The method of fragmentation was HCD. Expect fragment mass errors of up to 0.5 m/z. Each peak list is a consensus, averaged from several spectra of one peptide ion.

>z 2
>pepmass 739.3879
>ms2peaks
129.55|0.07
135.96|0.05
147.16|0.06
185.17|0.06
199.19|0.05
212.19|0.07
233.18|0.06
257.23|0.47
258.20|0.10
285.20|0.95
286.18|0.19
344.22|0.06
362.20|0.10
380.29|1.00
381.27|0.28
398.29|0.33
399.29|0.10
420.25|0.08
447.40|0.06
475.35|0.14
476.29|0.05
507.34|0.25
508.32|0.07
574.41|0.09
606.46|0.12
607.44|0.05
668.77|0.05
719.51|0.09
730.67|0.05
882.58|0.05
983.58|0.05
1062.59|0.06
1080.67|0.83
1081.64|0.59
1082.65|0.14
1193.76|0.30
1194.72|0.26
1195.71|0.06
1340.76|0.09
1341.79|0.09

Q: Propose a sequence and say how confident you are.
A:
1. HFIPTYLVSSGEK (high)

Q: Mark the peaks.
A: y(1) (147.16) | y(4) (420.25) | y(5) (507.34) | y(6) (606.46) | y(7) (719.51) | y(8) (882.58) | y(9) (983.58) | y(10) (1080.67) | y(11) (1193.76) | y(12) (1340.76) | b(2) (285.20) | b(3) (398.29) | y(10)-H2O (1062.59) | a(2) (257.23) | b(3)-H2O or b(6)++ (380.29) | p-H2O++ (730.67) | b(3) iso1 (399.29) | y(5) iso1 (508.32) | y(6) iso1 (607.44) | y(10) iso1 (1081.64) | y(11) iso1 (1194.72) | y(12) iso1 (1341.79)